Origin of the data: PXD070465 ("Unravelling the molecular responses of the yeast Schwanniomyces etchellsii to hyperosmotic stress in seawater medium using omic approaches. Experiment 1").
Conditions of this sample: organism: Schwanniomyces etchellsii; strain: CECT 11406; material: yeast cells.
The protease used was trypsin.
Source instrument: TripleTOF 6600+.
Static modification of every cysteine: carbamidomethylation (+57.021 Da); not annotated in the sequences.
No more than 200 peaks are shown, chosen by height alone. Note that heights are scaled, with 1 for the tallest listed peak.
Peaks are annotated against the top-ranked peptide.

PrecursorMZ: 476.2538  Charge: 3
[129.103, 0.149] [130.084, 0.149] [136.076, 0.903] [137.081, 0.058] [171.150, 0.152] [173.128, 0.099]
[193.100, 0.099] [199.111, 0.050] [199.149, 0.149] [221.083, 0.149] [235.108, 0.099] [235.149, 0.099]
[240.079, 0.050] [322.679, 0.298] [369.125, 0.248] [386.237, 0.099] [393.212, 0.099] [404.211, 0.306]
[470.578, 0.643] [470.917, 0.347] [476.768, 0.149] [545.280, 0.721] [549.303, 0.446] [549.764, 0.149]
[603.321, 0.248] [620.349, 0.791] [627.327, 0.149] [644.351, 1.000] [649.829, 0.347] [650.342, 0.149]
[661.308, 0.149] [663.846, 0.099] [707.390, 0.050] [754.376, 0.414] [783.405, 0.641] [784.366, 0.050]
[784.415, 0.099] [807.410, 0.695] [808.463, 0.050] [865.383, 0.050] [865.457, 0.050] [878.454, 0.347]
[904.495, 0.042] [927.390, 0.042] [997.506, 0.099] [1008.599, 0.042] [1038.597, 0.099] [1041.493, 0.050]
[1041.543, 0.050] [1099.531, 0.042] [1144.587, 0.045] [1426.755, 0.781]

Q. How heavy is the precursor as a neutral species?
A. The neutral mass is 1425.740 Da, from (m/z − 1.00728) × 3.

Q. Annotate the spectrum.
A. 129.103 -> y1-H2O, 130.084 -> y1-NH3, 136.076 -> Y immonium, 137.081 -> Y immonium 13C, 199.111 -> b2-NH3, 235.108 -> YA internal, 322.679 -> y5++, 386.237 -> b4, 404.211 -> y6++, 470.578 -> parent-NH3+++, 545.280 -> y4, 549.303 -> b5, 549.764 -> y9++, 603.321 -> b6-NH3, 620.349 -> b6, 627.327 -> y5-NH3, 644.351 -> y5, 649.829 -> y11++, 783.405 -> b7, 784.415 -> b7 13C, 807.410 -> y6, 865.457 -> b8-NH3, 878.454 -> y7, 1041.493 -> y8, 1426.755 -> parent

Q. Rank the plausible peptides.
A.
- KSLGYAYVNFHK (99%)

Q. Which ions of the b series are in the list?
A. b4, b5, b6 and b7.

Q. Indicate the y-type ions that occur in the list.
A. y4, y5, y6, y7, y8, y9 and y11.

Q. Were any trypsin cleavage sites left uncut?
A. 1, namely after K1.